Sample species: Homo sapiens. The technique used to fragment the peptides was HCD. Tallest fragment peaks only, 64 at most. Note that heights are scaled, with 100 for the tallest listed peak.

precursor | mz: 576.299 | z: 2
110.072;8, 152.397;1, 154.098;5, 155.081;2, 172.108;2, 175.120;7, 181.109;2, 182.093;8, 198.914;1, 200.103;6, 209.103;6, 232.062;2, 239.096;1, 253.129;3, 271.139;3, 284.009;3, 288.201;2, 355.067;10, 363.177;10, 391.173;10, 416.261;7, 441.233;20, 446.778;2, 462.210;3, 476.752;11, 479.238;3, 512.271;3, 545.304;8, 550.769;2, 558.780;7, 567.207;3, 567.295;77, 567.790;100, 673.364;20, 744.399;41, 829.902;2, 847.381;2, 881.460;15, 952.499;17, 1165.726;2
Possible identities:
1. QAAHAQEQIR [0.99]
Modifications: none | Calculated mass: 1150.5843 Da | Matched intensity: 87% | Bond coverage: 9 of 9 | Protein match: Alpha-S1-casein (CSN1S1, P47710) | Location: 115-124 | Species: Homo sapiens | Neutral mass: 1150.583 Da | Order not shown by the fragments: none
Peak annotations:
110.072;8 = Imm-H, 152.397;1 = unassigned, 154.098;5 = unassigned, 155.081;2 = unassigned, 172.108;2 = a2, 175.120;7 = y1, 181.109;2 = AH-CO internal, 182.093;8 = b2-H2O, 198.914;1 = unassigned, 200.103;6 = b2, 209.103;6 = AH internal, 232.062;2 = unassigned, 239.096;1 = unassigned, 253.129;3 = b3-H2O, 271.139;3 = b3, 284.009;3 = unassigned, 288.201;2 = y2, 355.067;10 = unassigned, 363.177;10 = unassigned, 391.173;10 = b4-NH3, 416.261;7 = y3, 441.233;20 = y7^2+, 446.778;2 = unassigned, 462.210;3 = b5-NH3, 476.752;11 = y8^2+, 479.238;3 = b5, 512.271;3 = y9^2+, 545.304;8 = y4, 550.769;2 = unassigned, 558.780;7 = unassigned, 567.207;3 = unassigned, 567.295;77 = prec-H2O^2+, 567.790;100 = prec-NH3^2+, 673.364;20 = y5, 744.399;41 = y6, 829.902;2 = unassigned, 847.381;2 = unassigned, 881.460;15 = y7, 952.499;17 = y8, 1165.726;2 = unassigned